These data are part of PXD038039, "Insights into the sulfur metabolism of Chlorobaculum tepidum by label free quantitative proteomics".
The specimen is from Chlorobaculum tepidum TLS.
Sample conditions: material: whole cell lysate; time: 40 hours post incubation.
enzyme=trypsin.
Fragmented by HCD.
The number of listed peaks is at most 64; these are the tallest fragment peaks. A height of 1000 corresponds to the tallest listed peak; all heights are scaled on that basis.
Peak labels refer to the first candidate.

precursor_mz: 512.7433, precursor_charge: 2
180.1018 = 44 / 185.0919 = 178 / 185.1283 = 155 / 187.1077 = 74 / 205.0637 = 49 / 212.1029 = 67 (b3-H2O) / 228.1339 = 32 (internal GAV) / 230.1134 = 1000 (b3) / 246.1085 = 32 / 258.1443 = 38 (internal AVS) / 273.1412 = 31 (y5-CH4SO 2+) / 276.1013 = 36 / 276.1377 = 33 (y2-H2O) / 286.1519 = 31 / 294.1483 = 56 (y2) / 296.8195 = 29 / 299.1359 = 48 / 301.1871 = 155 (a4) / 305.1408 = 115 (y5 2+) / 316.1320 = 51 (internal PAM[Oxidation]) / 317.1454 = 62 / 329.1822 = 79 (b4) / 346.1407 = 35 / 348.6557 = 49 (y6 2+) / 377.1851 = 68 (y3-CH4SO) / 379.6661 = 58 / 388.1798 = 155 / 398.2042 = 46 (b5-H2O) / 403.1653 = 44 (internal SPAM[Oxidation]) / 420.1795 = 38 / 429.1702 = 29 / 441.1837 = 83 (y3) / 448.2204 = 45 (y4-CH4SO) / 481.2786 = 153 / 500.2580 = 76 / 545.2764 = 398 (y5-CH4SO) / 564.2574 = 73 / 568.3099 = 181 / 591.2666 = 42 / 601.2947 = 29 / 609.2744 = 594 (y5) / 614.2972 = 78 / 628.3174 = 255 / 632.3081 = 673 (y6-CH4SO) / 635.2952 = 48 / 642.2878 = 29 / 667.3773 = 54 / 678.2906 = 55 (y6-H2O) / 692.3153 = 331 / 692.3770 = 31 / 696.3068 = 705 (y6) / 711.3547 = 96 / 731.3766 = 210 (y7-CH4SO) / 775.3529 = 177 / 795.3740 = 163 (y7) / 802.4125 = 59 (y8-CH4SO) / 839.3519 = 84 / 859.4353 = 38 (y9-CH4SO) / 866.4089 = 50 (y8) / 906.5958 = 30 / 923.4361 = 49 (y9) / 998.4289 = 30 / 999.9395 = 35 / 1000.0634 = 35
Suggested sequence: TGAVSPAM[Oxidation]M[Oxidation]K, 0.99
Error: -0.8 ppm | Explained intensity: 63% | Protein match: Dihydroxy-acid dehydratase (ilvD, Q8KER4) | Protein positions: 394-403 | Protein's organism: Chlorobaculum tepidum | Precursor neutral mass: 1023.472 Da | Stretches of unproven order: P6-A7, M9-K10